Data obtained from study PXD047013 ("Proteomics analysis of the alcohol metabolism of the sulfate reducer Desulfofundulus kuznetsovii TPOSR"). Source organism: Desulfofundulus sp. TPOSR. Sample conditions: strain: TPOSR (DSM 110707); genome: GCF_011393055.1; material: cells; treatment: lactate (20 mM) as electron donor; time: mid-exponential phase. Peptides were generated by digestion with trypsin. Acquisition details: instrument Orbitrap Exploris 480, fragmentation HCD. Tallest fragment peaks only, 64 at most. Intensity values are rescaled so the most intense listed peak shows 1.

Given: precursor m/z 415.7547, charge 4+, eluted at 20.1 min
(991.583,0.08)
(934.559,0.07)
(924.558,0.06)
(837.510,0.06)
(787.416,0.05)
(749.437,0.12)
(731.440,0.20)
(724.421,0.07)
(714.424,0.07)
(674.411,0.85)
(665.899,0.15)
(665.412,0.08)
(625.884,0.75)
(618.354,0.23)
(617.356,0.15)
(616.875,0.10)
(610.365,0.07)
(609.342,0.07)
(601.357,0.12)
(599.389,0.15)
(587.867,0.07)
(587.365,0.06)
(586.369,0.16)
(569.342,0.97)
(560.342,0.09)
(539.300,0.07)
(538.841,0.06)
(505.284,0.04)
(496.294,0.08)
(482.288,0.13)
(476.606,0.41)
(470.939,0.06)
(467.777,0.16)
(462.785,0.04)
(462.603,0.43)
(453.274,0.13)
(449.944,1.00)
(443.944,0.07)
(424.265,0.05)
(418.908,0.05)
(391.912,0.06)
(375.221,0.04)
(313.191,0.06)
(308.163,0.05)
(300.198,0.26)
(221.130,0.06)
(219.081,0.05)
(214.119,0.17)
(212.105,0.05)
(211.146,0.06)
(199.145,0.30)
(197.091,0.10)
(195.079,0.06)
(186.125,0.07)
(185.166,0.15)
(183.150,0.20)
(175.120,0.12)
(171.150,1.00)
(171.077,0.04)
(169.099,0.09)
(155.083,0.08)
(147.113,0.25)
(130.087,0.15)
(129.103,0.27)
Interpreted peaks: y1 = 147.113; y6 = 599.389; y6++ = 300.198; y7 = 714.424; y9 = 924.558; y9++ = 462.785; y11++ = 569.342; y12++ = 625.884; y13++ = 674.411; y13+++ = 449.944; y14++ = 731.440; b2 = 199.145; b3 = 313.191; y1-H2O = 129.103; y1-NH3 = 130.087; y11-H2O++ = 560.342; y12-H2O++ = 616.875; y13-H2O++ = 665.412; y13-NH3++ = 665.899; a2 = 171.150; GP internal = 155.083; PL-CO internal = 183.150; GK internal = 186.125; PL internal = 211.146; NP internal = 212.105; VN internal = 214.119
Best match: VVNPLGRPLDGKGPIK - 99%
Modified residues: none; Elemental formula: C75H130N22O20; Calculated monoisotopic mass: 1658.9832 Da; Share of listed intensity explained: 65%; Bond coverage: 8 of 15; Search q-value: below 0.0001; Protein match: ATP synthase subunit alpha (atpA, A0A1M6HP06); Order not shown by the fragments: G6-R7, P8-L9, G11-I15